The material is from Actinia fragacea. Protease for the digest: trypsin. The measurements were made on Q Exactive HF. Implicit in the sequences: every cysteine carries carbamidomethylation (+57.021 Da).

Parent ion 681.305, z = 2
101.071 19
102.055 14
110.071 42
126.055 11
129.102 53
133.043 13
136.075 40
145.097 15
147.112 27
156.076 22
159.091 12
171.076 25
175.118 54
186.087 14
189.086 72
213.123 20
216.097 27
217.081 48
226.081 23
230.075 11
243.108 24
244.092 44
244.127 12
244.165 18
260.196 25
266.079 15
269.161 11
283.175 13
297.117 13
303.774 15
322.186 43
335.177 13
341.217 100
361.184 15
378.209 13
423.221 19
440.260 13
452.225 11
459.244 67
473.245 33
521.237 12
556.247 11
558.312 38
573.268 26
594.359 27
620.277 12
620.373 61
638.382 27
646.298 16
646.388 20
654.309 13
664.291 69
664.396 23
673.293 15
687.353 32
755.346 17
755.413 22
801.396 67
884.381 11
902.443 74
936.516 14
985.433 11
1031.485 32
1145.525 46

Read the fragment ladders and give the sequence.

The precursor at m/z 681.305, charge 2+, has a neutral mass of 1360.595 Da.

Reading the y ions from the C-terminus, with water plus a proton (19.018) as the start:
y1 175.118: +156.100 = R
y2 322.186: +147.068 = F
y3 459.244: +137.058 = H
y4 558.312: +99.068 = V
y5 687.353: +129.041 = E
y6 801.396: +114.043 = N
y7 902.443: +101.047 = T
y8 1031.485: +129.042 = E
y9 1145.525: +114.040 = N
From the last y ion to the whole peptide (MH+): 216.08 = a gap, perhaps D + T, or E + S

Putting the steps together: [216.08]NETNEVHFR. This is not a full sequence.

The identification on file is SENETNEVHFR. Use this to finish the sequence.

Gap 216.08 -> SE (216.075)
Its calculated mass is 1360.601 Da, and the precursor gives 1360.595.

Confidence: 0.99
Ion assignments: y7 = 902.44 | a2 = 189.09 | y6 = 801.40 | y3 = 459.24 | y1 = 175.12 | b2 = 217.08 | y9 = 1145.53 | y2 = 322.19 | Imm-H = 110.07 | y4 = 558.31 | y8 = 1031.49 | y5 = 687.35 | y9++ = 573.27 | Imm-E = 102.06 | y5-H2O++ = 335.18